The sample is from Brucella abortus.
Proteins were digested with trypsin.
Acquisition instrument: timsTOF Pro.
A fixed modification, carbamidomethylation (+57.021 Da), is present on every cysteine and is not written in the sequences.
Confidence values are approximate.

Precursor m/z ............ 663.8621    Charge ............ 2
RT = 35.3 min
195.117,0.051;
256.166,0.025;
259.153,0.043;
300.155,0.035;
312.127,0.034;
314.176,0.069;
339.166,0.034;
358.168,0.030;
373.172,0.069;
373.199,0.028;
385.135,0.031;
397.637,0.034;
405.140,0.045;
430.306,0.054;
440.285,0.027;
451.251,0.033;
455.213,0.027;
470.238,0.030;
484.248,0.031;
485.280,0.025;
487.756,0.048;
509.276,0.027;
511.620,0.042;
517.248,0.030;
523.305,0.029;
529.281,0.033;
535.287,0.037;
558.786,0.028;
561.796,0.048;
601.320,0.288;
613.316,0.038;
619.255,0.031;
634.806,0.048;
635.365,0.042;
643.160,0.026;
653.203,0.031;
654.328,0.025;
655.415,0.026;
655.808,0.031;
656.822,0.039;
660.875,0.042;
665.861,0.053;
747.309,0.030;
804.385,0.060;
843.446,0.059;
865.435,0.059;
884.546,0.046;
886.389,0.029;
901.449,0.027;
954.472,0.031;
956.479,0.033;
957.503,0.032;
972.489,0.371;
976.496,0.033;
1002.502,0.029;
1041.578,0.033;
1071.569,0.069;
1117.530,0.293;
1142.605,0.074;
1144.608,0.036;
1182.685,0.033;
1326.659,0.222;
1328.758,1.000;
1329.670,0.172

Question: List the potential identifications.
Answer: ALAVEELPEVEK, 0.99

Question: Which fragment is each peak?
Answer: 601.320 is y5, 843.446 is y7, 972.489 is y8, 1142.605 is y10, 256.166 is b3, 613.316 is b6, 954.472 is y8-18, 300.155 is AVE internal, 455.213 is PEVE internal

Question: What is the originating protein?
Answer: Peptide chain release factor 1 (prfA, Q57B22), residues 77 to 88.